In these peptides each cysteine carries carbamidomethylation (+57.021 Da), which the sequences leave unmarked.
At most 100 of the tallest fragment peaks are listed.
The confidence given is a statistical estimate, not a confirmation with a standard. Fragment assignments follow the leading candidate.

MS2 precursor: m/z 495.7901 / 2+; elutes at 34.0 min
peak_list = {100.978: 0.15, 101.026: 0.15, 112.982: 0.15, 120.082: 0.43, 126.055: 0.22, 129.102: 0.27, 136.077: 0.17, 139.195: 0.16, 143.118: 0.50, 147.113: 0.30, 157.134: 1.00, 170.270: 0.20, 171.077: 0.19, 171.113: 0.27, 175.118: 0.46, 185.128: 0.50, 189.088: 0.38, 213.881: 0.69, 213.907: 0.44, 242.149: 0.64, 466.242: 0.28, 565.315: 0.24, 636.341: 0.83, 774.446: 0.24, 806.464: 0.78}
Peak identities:
175.118,y1 +R
466.242,y3 +YQ
565.315,y4 +V
636.341,y5 +A
806.464,y7 +GI
185.128,b2 +AL
242.149,b3 +G
157.134,a2
143.118,int LG-28
171.113,int LG
136.077,immonium Y
Proposed sequence: ALGIAVYQR - 99%
Modified residues: none
Elemental formula: C45H75N13O12
Mass error: -0.2 ppm
Intensity explained: 59%
Backbone bonds with an ion: 6 of 8
Protein: ESX-3 secretion system protein EccA3 (eccA3, P9WPI3)

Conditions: Derived from Mycobacterium tuberculosis. Experimental condition: material: cells; medium: Middlebrook 7H9 with OADC; extract: whole-cell lysate, in-gel trypsin digest. Proteolytic enzyme: trypsin. Source instrument: Q Exactive.